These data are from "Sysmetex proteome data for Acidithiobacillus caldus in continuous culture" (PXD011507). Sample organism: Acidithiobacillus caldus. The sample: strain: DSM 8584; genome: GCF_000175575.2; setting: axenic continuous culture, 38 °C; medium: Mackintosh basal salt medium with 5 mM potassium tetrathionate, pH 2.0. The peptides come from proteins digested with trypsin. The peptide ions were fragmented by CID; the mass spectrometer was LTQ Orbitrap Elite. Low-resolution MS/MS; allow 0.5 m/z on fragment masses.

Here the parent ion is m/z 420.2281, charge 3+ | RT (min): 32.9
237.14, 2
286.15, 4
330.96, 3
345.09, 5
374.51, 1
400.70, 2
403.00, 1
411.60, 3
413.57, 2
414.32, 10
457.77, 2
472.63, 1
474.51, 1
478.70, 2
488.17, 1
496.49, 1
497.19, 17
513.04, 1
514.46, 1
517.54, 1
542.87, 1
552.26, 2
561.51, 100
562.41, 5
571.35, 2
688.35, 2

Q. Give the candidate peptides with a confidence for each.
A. HPRPEAPEIGR
Est. probability: 0.99

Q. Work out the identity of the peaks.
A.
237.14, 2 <?>
286.15, 4 <y5++>
330.96, 3 <?>
345.09, 5 <?>
374.51, 1 <?>
400.70, 2 <?>
403.00, 1 <?>
411.60, 3 <?>
413.57, 2 <?>
414.32, 10 <precursor-H2O+++>
457.77, 2 <b8++>
472.63, 1 <?>
474.51, 1 <?>
478.70, 2 <?>
488.17, 1 <?>
496.49, 1 <?>
497.19, 17 <?>
513.04, 1 <?>
514.46, 1 <?>
517.54, 1 <?>
542.87, 1 <?>
552.26, 2 <?>
561.51, 100 <y10++>
562.41, 5 <?>
571.35, 2 <y5>
688.35, 2 <?>

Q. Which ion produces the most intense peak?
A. The peak at m/z 561.51 is y10++: the last 10 residues (PRPEAPEIGR), charge 2+.